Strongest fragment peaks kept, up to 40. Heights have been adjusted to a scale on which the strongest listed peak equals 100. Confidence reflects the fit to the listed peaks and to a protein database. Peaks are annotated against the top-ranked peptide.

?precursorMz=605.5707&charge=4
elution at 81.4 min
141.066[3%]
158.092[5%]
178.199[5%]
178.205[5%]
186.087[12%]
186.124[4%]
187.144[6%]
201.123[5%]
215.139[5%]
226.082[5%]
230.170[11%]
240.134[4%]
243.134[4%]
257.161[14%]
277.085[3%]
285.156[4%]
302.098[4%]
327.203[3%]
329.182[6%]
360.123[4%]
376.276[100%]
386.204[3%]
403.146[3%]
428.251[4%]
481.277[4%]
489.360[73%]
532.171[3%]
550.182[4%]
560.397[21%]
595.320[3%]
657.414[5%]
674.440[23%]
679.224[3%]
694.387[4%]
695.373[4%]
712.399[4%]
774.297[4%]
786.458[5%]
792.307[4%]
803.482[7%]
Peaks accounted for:
ion	m/z
a3	158.092
b3	186.087
int. TL-CO	187.144
int. VT	201.123
int. TL	215.139
intact tag	230.170
int. LE	243.134
a4	257.161
int. EM[+15.9949]	277.085
b4	285.156
int. ADD	302.098
int. LNV	327.203
int. TLN	329.182
y1	376.276
b5	386.204
int. TADD	403.146
int. VTLN	428.251
b6-H2O	481.277
y2	489.360
y3	560.397
b7-H2O	595.320
y4-NH3	657.414
y4	674.440
b8-H2O	694.387
b8-NH3	695.373
b8	712.399
y5-NH3	786.458
y5	803.482
Match: GAGVTLNVLEM[+15.9949]TADDLENALK[+229.1629]
Match probability: 90%
Other possibilities: none found
Formula: C100[13C]4H176N25[15N]O37S | Calculated mass: 2418.2515 Da | Mass error: +0.9 ppm | Explained intensity: 88% | Backbone bonds with an ion: 9 of 20 | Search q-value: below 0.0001 | Precursor neutral mass: 2418.254 Da

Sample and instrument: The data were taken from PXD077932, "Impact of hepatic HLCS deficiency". Sample origin: Mus musculus. Sample conditions: run type: fraction series; material: liver; genotype: Hlcs floxed; time: 24 h fasted; tmt mix: eGFP-injected control and iCre-injected Hlcs liver knockout; fraction: 16. Enzyme: trypsin. Mass spectrometer: Orbitrap Fusion Lumos. Fragmentation method: HCD.